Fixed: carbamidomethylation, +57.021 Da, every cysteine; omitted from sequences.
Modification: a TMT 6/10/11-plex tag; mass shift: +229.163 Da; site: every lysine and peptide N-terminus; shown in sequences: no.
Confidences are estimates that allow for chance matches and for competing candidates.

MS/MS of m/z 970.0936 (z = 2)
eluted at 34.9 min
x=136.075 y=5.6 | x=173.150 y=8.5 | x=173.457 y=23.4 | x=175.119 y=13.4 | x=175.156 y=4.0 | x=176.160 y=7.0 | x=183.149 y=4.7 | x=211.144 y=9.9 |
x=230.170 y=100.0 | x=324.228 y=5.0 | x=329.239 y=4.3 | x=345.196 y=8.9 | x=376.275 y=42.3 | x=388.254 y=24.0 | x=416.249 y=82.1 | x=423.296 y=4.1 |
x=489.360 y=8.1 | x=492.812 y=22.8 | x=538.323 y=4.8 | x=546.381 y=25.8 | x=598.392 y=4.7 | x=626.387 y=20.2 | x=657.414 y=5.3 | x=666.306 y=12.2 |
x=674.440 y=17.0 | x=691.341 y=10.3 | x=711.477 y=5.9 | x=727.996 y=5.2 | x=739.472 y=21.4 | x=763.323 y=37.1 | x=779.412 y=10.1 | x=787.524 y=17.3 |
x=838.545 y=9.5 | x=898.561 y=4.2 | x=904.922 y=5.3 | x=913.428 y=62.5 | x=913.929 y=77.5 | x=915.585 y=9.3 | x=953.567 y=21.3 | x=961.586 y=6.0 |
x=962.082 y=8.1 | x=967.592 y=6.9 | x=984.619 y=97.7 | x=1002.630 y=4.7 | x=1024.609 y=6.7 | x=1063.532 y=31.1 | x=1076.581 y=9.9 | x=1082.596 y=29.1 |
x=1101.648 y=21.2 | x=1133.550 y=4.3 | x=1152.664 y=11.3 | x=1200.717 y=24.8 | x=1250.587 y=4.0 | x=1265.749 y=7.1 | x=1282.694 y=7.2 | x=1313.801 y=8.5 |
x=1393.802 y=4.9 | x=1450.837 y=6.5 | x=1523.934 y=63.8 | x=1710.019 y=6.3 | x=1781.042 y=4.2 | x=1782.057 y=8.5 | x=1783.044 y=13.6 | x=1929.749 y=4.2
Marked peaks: {"376.275": "y1", "489.360": "y2", "546.381": "y3", "674.440": "y4", "787.524": "y5", "915.585": "y6", "1101.648": "y8", "1200.717": "y9", "1313.801": "y10", "1523.934": "y12", "416.249": "b1", "626.387": "b3", "739.472": "b4", "838.545": "b5", "953.567": "b6", "1024.609": "b7", "1152.664": "b8", "1265.749": "b9", "1393.802": "b10", "1450.837": "b11", "898.561": "y6-NH3", "388.254": "a1", "598.392": "a3", "711.477": "a4", "961.586": "precursor-NH3 2+", "183.149": "int(PL-CO)", "211.144": "int(PL)", "324.228": "int(PLI)", "423.296": "int(PLIV)", "538.323": "int(PLIVD)", "230.170": "tag ion", "962.082": "precursor-NH3 2+ iso1"}
Peptide matches: {"WPLIVDAQLQGIK": 0.99}
PTMs: only the fixed ones
Elemental formula: C86[13C]8H153N19[15N]2O22
Monoisotopic mass: 1938.1708 Da
Explained intensity: 52%
From protein: Dynein axonemal heavy chain 17 (DNAH17, Q9UFH2)
Protein's organism: Homo sapiens
Residues the ladder does not order: P2-L3

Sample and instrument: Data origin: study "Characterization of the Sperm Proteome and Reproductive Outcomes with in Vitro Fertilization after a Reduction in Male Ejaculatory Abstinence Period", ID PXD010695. Sample origin: Homo sapiens. Proteolysis was carried out with trypsin. The measurements used Orbitrap Fusion as the mass spectrometer and HCD for fragmentation.